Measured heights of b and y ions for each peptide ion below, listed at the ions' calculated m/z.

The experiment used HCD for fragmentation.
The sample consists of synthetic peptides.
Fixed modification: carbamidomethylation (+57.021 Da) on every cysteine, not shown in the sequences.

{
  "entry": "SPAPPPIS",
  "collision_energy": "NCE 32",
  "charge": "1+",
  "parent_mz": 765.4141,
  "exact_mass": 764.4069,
  "mz_array": [185.092, 219.134, 256.129, 316.187, 353.182, 413.239, 450.235, 510.292, 581.329, 660.372],
  "intensity_array": [4, 1, 5, 11, 9, 63, 3, 100, 4, 2],
  "label": ["b2", "y2", "b3", "y3", "b4", "y4", "b5", "y5", "y6", "b7"]
}

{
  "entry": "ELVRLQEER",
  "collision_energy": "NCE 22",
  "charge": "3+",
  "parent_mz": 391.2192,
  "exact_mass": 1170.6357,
  "mz_array": [175.119, 243.134, 304.162, 337.677, 415.728, 433.204, 465.262, 521.804, 561.263, 674.347],
  "intensity_array": [4, 1, 12, 2, 100, 31, 62, 5, 8, 7],
  "label": ["y1", "b2", "y2", "y5^2", "y6^2", "y3", "y7^2", "y8^2", "y4", "y5"]
}

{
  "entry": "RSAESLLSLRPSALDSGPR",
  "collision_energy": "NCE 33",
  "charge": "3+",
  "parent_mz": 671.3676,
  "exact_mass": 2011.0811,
  "mz_array": [175.119, 416.225, 444.220, 450.233, 531.252, 557.322, 628.341, 644.336, 649.365, 684.883, 741.425, 757.420, 784.941, 798.939, 802.405, 842.455, 844.452, 849.463, 870.966, 884.981, 899.458, 919.492, 928.497, 957.536],
  "intensity_array": [8, 64, 3, 3, 2, 14, 3, 7, 1, 4, 6, 4, 5, 100, 1, 7, 4, 2, 11, 4, 23, 4, 14, 3],
  "label": ["y1", "y4", "b4", "y9^2", "y5", "b10^2", "y12^2", "y6", "b12^2", "y13^2", "y14^2", "b7", "y15^2", "b15^2", "y8", "b16^2", "b8", "y16^2", "b17^2", "y17^2", "y9", "b18^2", "y18^2", "b9"]
}

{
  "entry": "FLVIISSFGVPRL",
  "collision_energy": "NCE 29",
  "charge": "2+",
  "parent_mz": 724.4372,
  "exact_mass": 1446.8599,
  "mz_array": [132.102, 261.160, 288.203, 360.228, 385.256, 473.312, 484.324, 488.285, 541.346, 586.396, 673.428, 688.414, 775.446, 862.478, 964.550, 975.562, 1088.646, 1187.715],
  "intensity_array": [3, 100, 1, 74, 42, 27, 8, 1, 24, 5, 1, 16, 25, 74, 1, 62, 42, 21],
  "label": ["y1", "b2", "y2", "b3", "y3", "b4", "y4", "y9^2", "y5", "b5", "b6", "y6", "y7", "y8", "b9", "y9", "y10", "y11"]
}

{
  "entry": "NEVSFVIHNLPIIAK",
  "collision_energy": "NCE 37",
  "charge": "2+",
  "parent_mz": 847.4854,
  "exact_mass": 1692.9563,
  "mz_array": [147.113, 218.150, 244.093, 331.234, 343.161, 430.193, 444.318, 453.282, 509.824, 520.762, 541.371, 577.262, 625.830, 654.455, 676.330, 725.943, 768.498, 789.414, 905.557, 926.473, 1018.641, 1040.516, 1117.709, 1153.600, 1250.653, 1264.778, 1351.810, 1363.737, 1450.878],
  "intensity_array": [25, 37, 100, 26, 43, 10, 3, 5, 2, 2, 51, 3, 2, 11, 9, 1, 14, 2, 22, 7, 14, 16, 7, 20, 3, 4, 7, 4, 2],
  "label": ["y1", "y2", "b2", "y3", "b3", "b4", "y4", "y8^2", "y9^2", "b9^2", "y5", "b5", "b11^2", "y6", "b6", "y13^2", "y7", "b7", "y8", "b8", "y9", "b9", "y10", "b10", "b11", "y11", "y12", "b12", "y13"]
}

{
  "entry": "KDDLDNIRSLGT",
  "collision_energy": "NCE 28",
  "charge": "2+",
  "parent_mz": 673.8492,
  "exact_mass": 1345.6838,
  "mz_array": [244.129, 359.156, 472.240, 485.751, 529.267, 533.304, 585.809, 587.267, 614.320, 646.388, 760.431, 875.458, 988.542, 1103.569, 1218.596],
  "intensity_array": [50, 63, 25, 12, 25, 63, 88, 63, 63, 25, 100, 88, 50, 63, 100],
  "label": ["b2", "b3", "b4", "b8^2", "b9^2", "y5", "b10^2", "b5", "b11^2", "y6", "y7", "y8", "y9", "y10", "y11"]
}

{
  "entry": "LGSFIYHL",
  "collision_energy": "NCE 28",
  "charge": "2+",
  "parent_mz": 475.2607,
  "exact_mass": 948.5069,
  "mz_array": [132.102, 171.113, 258.145, 269.161, 409.713, 432.224, 545.308, 692.377, 779.409, 818.420, 836.430],
  "intensity_array": [24, 37, 10, 52, 12, 32, 28, 24, 39, 29, 100],
  "label": ["y1", "b2", "b3", "y2", "b7^2", "y3", "y4", "y5", "y6", "b7", "y7"]
}

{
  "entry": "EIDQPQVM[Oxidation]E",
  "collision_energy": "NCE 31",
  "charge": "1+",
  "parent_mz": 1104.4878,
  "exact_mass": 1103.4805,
  "mz_array": [243.134, 295.096, 358.161, 394.164, 486.219, 522.223, 583.272, 619.276, 711.331, 747.334, 810.399, 957.435],
  "intensity_array": [4, 11, 4, 25, 9, 4, 4, 100, 5, 1, 6, 1],
  "label": ["b2", "y2", "b3", "y3", "b4", "y4", "b5", "y5", "b6", "y6", "b7", "b8"]
}

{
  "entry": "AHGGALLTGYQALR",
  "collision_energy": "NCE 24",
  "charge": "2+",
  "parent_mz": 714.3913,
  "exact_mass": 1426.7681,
  "mz_array": [175.119, 209.103, 266.125, 288.203, 323.146, 359.240, 394.183, 487.299, 507.267, 620.352, 650.362, 678.873, 707.383, 721.399, 778.421, 808.431, 921.515, 941.484, 1034.599, 1069.542, 1105.636, 1162.658, 1219.679, 1253.664],
  "intensity_array": [8, 84, 13, 2, 6, 3, 19, 2, 28, 25, 4, 41, 22, 13, 2, 34, 35, 2, 21, 4, 7, 15, 100, 2],
  "label": ["y1", "b2", "b3", "y2", "b4", "y3", "b5", "y4", "b6", "b7", "y5", "y13^2", "y6", "b8", "b9", "y7", "y8", "b10", "y9", "b11", "y10", "y11", "y12", "b13"]
}

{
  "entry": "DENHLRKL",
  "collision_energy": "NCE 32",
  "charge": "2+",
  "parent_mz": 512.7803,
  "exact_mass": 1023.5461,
  "mz_array": [245.077, 260.197, 333.724, 383.186, 390.746, 416.298, 447.233, 455.267, 496.179, 529.382, 666.441, 765.364, 780.484],
  "intensity_array": [54, 16, 49, 9, 63, 67, 80, 57, 32, 99, 100, 12, 65],
  "label": ["b2", "y2", "y5^2", "b6^2", "y6^2", "y3", "b7^2", "y7^2", "b4", "y4", "y5", "b6", "y6"]
}

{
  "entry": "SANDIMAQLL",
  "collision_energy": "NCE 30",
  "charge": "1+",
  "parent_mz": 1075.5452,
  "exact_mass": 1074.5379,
  "mz_array": [132.102, 159.076, 245.186, 273.119, 388.146, 501.230, 632.271, 703.308, 831.367, 944.451],
  "intensity_array": [7, 9, 8, 10, 100, 49, 20, 22, 16, 14],
  "label": ["y1", "b2", "y2", "b3", "b4", "b5", "b6", "b7", "b8", "b9"]
}

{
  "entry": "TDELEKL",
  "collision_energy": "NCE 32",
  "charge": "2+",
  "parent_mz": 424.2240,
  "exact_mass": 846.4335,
  "mz_array": [132.102, 217.082, 260.197, 346.124, 389.239, 459.209, 502.324, 631.366, 746.393],
  "intensity_array": [29, 100, 100, 27, 35, 12, 28, 47, 39],
  "label": ["y1", "b2", "y2", "b3", "y3", "b4", "y4", "y5", "y6"]
}